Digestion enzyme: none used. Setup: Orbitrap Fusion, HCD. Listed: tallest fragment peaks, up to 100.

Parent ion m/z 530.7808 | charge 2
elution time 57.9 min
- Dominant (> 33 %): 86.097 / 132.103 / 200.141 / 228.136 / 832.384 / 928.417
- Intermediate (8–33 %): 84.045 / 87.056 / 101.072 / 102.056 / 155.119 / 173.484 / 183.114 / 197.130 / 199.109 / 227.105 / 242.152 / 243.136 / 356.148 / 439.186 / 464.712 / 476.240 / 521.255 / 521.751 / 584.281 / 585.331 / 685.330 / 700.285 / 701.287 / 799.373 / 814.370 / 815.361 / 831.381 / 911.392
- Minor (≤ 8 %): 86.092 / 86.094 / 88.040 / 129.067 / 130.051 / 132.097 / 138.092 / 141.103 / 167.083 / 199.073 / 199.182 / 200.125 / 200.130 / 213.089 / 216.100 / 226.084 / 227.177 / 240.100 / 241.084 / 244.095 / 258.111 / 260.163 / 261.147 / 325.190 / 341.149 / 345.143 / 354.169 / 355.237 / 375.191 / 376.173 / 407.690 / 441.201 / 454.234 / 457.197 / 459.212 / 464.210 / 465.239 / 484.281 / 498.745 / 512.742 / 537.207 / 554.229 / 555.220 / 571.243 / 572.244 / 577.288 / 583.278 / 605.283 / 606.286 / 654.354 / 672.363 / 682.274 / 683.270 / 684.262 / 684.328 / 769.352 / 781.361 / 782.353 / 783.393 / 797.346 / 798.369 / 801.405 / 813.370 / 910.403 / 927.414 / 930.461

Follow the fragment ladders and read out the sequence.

For the precursor at m/z 530.7808 in charge state 2+, the neutral mass is 1059.547 Da.

For the y series, read from the C-terminus and start from water plus a proton (19.018):
y1 132.103: +113.085 = L/I
y2 260.163: +128.060 = Q
y4 476.240: +216.077 = a gap that could be C + L/I, or D + T, or E + S
y5 577.288: +101.048 = T
Delta (MH+ - last y): 483.27 = residues not identified by this step

We read the b series from the N-terminus, starting from a proton (1.007):
b2 227.177: +226.170 = possibly L/I + L/I
b3 355.237: +128.060 = Q
b4 484.281: +129.044 = E
b5 585.331: +101.050 = T
b6 672.363: +87.032 = S
b7 801.405: +129.042 = E
The gap from the last b ion to the whole peptide (MH+, less water) is 241.14, which corresponds to a gap that could be L/I + Q

Putting the steps together: <226.170>QETSEQL. This is not a full sequence. Each L may be isoleucine.

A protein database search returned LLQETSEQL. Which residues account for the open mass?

- LL: calculated 226.168, observed 226.170
Whole peptide: calculated 1059.545 Da, measured 1059.547.

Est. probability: 0.98
Fragment annotation:
y1+ +L 132.103
y2+ +Q 260.163
y4+ +SE 476.240
y5+ +T 577.288
b2+ +LL 227.177
b3+ +Q 355.237
b4+ +E 484.281
b5+ +T 585.331
b6+ +S 672.363
b7+ +E 801.405
y2-H2O+ 242.152
y2-NH3+ 243.136
y4-NH3+ 459.212
b6-H2O+ 654.354
b7-H2O+ 783.393
a2+ 199.182
int SEQ 345.143
E-H2O immonium 84.045
L/I immonium 86.097
Q immonium 101.072
E immonium 102.056
Probable second peptide in the scan: NLPEETNEL [z=2] - b2+ 228.136, y2+ 261.147, b3+ 325.190, y3+ 375.191, b4+ 454.234, b5+ 583.278, y5+ 605.283, b6+ 684.328, b7+ 798.369, y7+ 831.381, b8+ 927.414